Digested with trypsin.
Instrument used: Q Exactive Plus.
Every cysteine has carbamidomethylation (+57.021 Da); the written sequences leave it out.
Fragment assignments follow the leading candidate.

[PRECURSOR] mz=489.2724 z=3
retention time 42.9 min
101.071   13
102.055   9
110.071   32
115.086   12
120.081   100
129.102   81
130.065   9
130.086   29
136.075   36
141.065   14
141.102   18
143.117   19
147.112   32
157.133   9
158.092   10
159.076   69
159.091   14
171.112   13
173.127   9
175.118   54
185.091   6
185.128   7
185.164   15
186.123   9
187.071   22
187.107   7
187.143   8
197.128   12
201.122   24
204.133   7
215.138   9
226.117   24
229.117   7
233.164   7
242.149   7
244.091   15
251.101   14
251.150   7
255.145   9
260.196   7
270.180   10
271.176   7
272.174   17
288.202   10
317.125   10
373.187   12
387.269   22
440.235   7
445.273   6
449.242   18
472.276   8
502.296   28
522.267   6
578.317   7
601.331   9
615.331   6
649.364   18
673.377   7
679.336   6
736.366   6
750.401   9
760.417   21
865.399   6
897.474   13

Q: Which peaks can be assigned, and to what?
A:
| m/z | ion |
|---|---|
| 147.112 | y1 |
| 260.196 | y2 |
| 445.273 | y5 |
| 760.417 | y8 |
| 897.474 | y9 |
| 449.242 | y9^2 |
| 187.071 | b2 |
| 244.091 | b3 |
| 129.102 | y1-H2O |
| 130.086 | y1-NH3 |
| 440.235 | y9-H2O^2 |
| 159.076 | a2 |
| 242.149 | int(AGI) |
| 270.180 | int(GIV) |
| 102.055 | imm E |
| 110.071 | imm H |

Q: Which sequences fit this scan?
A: DAGIVLHSVEGGALK 99%

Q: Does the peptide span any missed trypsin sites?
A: Count: 0.